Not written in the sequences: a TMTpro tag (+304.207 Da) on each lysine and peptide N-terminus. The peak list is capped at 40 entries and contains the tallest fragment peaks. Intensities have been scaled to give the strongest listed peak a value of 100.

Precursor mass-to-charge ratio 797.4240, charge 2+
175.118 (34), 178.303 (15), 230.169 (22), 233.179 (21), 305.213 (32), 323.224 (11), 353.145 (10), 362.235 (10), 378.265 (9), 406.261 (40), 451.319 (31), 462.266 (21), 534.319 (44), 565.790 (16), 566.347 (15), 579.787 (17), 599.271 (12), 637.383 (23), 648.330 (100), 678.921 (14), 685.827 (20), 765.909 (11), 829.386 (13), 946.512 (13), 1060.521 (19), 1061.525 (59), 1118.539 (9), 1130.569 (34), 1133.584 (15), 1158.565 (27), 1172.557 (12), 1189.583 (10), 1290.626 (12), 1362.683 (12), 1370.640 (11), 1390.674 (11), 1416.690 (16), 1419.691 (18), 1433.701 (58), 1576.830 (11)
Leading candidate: TQPLSDGEVTSR
Match confidence: 0.90
Intensity explained: 35%
Cleavages seen: 5 of 11
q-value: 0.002
Protein match: Ubiquitin carboxyl-terminal hydrolase 54 (Usp54, Q8BL06)
Residues: 669-680
Taxon: Mus musculus
Observed mass: 1592.833 Da
Residues the ladder does not order: P3-D6, G7-E8, V9-S11
Annotated peaks: y6 (648.330) | b2 (534.319) | b1 (406.261) | y1 (175.118) | cleaved tag (305.213) | y4 (462.266) | y10 (1060.521) | b6 (946.512) | a1 (378.265)

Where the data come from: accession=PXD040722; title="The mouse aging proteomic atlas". Species: Mus musculus. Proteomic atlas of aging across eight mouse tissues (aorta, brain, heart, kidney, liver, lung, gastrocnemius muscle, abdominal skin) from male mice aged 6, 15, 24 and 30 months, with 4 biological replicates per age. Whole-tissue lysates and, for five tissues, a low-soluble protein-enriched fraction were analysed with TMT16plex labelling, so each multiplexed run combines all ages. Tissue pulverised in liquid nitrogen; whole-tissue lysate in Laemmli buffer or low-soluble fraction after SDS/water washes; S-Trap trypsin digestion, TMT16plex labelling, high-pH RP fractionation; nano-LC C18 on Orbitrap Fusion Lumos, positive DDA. Sample conditions: strain: C57BL/6J; genotype: wild type; mixed in run: ages 6, 15, 24 and 30 months. Digested with trypsin. Source instrument: Orbitrap Fusion Lumos.